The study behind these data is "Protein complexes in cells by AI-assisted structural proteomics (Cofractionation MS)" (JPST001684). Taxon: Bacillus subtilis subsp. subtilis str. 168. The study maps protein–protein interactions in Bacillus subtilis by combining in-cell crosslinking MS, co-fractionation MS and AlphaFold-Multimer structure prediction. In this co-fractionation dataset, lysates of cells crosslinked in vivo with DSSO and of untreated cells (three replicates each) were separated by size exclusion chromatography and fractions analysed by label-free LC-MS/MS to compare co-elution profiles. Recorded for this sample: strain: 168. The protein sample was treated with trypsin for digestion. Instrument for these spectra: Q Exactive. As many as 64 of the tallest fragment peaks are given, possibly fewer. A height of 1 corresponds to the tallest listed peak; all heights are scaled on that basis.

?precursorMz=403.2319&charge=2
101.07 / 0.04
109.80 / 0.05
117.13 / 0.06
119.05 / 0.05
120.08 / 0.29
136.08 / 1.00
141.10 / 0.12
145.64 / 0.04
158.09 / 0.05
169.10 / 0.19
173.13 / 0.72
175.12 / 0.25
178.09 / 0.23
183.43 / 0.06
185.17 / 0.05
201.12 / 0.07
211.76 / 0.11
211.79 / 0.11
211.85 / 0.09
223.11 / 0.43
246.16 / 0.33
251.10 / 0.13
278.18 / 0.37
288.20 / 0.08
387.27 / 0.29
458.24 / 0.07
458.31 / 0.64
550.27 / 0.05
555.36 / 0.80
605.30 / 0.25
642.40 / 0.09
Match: YSPAVLR
Conf.: 99%
Could also be: none
Elemental formula: C37H60N10O10
Calculated mass: 804.4494 Da
Intensity explained: 62%
Bond coverage: 6 of 6
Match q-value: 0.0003
Species: Bacillus subtilis
Precursor neutral mass: 804.449 Da
Peak assignments:
136.08  imm Y
141.10  internal PA-CO
158.09  y1-NH3
169.10  internal PA
175.12  y1
223.11  a2
251.10  b2
278.18  y5++
288.20  y2
387.27  y3
458.31  y4
555.36  y5
642.40  y6